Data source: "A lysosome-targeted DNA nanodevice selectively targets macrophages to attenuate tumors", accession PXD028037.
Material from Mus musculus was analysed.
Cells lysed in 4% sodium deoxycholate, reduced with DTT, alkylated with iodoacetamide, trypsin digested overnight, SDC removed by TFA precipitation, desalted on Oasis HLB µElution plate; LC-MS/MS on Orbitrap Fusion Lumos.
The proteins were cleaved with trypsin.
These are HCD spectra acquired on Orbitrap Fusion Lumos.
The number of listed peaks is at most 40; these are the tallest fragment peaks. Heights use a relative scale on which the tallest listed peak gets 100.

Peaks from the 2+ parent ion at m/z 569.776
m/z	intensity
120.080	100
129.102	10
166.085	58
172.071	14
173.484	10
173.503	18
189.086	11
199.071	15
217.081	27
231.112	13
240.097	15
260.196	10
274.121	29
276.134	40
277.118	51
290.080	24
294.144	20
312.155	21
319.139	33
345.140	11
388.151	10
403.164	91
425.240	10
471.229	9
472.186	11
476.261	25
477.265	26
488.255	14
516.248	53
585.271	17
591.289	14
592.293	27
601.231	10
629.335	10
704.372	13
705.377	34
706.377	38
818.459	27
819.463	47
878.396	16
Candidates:
1. LC(+57.02)ELLSEQF [99%]
Calculated monoisotopic mass: 1137.5376 Da
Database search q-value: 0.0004
Source protein: AP-2 complex subunit alpha-2 (Ap2a2, P17427)
Residues: 930-938
Neutral mass: 1137.537 Da
Annotated peaks:
y1 166.085
y2 294.144
b2 274.121
b3 403.164
b4 516.248
b5 629.335
y2-H2O 276.134
y2-NH3 277.118
a4 488.255
int SE-CO 189.086
int SE-H2O 199.071
int SE 217.081
int C(+57.02)E 290.080
int SEQ 345.140
imm F 120.080